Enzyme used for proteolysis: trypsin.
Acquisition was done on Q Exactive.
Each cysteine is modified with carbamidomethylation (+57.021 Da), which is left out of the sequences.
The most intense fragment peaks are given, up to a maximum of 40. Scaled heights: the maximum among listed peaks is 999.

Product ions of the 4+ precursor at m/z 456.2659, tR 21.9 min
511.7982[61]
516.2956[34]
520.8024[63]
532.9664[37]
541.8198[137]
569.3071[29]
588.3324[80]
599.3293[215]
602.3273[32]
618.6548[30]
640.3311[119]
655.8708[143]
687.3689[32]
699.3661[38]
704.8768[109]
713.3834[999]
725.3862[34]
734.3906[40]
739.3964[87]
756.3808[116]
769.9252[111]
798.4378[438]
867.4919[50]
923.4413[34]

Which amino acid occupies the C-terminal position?
Lysine [K].

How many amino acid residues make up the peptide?
The peptide is 16 residues long.

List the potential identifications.
IIGIDIDSKKYETAKK (almost certain, 99%)

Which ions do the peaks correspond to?
713.3834: y12²⁺, 798.4378: y14²⁺, 599.3293: y10²⁺, 655.8708: y11²⁺, 541.8198: y9²⁺, 769.9252: y13²⁺, 704.8768: y12-NH3²⁺, 739.3964: y6, 867.4919: y7